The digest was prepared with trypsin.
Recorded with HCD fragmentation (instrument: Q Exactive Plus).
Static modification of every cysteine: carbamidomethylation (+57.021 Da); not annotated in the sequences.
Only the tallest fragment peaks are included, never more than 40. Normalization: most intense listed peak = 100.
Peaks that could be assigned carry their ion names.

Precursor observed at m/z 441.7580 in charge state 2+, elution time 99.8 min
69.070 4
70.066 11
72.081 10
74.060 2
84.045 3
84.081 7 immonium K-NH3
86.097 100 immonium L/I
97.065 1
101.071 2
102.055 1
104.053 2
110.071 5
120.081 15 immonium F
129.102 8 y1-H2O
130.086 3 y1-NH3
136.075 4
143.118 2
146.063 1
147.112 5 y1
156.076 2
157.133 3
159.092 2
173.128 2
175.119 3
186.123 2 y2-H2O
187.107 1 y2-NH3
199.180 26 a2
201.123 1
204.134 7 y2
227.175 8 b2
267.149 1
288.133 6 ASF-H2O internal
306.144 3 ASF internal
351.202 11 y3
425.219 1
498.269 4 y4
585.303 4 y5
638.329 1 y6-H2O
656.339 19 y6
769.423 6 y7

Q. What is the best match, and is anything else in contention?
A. ILASFFGK
Chance of being right: 0.99
Could also be: -

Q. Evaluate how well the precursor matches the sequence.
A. By calculation the m/z is 441.7578, which means an error of +0.4 ppm.

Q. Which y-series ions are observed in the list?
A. y1, y2, y3, y4, y5, y6 and y7.